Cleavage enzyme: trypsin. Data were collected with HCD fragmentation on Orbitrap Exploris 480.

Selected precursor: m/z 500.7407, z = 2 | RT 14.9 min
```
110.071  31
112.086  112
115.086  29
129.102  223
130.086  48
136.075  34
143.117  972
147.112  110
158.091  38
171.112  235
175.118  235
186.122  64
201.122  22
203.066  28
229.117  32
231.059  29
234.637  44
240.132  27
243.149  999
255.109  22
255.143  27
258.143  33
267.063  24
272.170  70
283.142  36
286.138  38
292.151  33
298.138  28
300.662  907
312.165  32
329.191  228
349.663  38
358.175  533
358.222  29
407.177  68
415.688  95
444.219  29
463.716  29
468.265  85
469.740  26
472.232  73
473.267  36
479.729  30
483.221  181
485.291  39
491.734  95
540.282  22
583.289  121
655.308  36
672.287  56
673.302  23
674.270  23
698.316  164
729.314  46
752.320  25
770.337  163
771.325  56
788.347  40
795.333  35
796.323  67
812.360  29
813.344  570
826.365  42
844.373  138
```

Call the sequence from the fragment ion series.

Precursor m/z = 500.7407, charge = 2+, neutral mass = 999.467 Da.

For the y series, read from the C-terminus and start from water plus a proton (19.018):
y1 175.118: +156.100 = R
y2 272.170: +97.052 = P
y3 329.191: +57.021 = G
y4 485.291: +156.100 = R
From the last y ion to the intact peptide (MH+): 515.18 = an open gap

The b-ion series, read from the N-terminus, with a start of 1.007 (one proton):
b2 171.112: +170.105 = a gap that may be A + V, or G + L/I (this step gives no order)
b3 286.138: +115.026 = D
b? 672.287: +386.149 = an open gap
b? 729.314: +57.027 = G
b? 826.365: +97.051 = P
From the final b ion to the full peptide (MH+, water subtracted): 156.10 = R

Across the two ladders, b 286.138 to the complement of y 485.291: 230.05 = perhaps D + D

Putting the steps together: [gap 170.105]D[gap 230.05]RGPR. This is not a full sequence.

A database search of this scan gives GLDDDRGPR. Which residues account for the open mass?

GL accounts for the 170.105 gap (calc. 170.106).
DD accounts for the 230.05 gap (calc. 230.054).
Whole peptide: calculated 999.473 Da, measured 999.467.

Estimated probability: 99%
Annotated peaks: [(175.118, "y1"), (272.170, "y2"), (329.191, "y3"), (485.291, "y4"), (243.149, "y4(2+)"), (300.662, "y5(2+)"), (358.175, "y6(2+)"), (415.688, "y7(2+)"), (472.232, "y8(2+)"), (171.112, "b2"), (286.138, "b3"), (672.287, "b6"), (729.314, "b7"), (826.365, "b8"), (158.091, "y1-NH3"), (255.143, "y2-NH3"), (312.165, "y3-NH3"), (468.265, "y4-NH3"), (234.637, "y4-NH3(2+)"), (583.289, "y5-NH3"), (292.151, "y5-NH3(2+)"), (698.316, "y6-NH3"), (349.663, "y6-NH3(2+)"), (812.360, "y7-H2O"), (813.344, "y7-NH3"), (407.177, "y7-NH3(2+)"), (463.716, "y8-NH3(2+)"), (143.117, "a2"), (258.143, "a3"), (491.734, "parent-H2O(2+)"), (201.122, "internal LD-CO"), (203.066, "internal DD-CO"), (229.117, "internal LD"), (231.059, "internal DD"), (112.086, "imm R-NH3")]